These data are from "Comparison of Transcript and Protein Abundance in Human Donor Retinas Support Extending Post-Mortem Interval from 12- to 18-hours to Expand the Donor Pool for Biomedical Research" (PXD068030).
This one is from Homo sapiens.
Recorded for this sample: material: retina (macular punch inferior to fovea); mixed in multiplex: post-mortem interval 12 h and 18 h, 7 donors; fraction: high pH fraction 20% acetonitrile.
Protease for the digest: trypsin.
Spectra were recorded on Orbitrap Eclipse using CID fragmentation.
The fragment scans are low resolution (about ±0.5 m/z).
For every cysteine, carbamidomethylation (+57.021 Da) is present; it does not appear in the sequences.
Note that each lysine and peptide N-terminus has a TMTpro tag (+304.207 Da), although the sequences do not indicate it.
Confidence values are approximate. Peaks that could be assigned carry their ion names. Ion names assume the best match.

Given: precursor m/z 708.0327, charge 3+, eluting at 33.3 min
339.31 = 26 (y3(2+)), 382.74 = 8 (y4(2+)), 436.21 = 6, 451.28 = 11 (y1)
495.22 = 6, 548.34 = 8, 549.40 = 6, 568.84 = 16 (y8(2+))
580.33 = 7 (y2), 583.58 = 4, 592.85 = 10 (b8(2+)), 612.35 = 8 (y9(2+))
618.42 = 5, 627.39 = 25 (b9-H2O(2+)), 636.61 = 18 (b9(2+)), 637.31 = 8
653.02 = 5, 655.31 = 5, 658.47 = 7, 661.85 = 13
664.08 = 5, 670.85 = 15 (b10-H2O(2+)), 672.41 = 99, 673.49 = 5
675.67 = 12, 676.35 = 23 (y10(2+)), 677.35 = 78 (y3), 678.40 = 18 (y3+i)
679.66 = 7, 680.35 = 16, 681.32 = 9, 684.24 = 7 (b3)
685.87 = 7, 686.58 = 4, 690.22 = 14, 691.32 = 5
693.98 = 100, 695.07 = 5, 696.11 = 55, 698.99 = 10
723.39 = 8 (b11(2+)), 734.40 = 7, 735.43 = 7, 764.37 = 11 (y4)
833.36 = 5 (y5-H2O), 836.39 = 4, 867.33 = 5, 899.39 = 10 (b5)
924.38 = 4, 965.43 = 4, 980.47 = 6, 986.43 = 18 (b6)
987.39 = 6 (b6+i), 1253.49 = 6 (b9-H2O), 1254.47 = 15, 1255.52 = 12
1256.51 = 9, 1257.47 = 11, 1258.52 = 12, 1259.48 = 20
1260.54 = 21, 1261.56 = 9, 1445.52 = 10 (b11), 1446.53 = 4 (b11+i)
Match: EYSSQSPTSSSPEK, probability 0.99
Modifications: only the fixed ones
Molecular formula: C78[13C]14H146N18[15N]4O34
Error: +1.9 ppm
Explained intensity: 38%
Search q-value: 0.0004
Neutral mass: 2121.076 Da
Order not shown by the fragments: E1-S3, P7-T8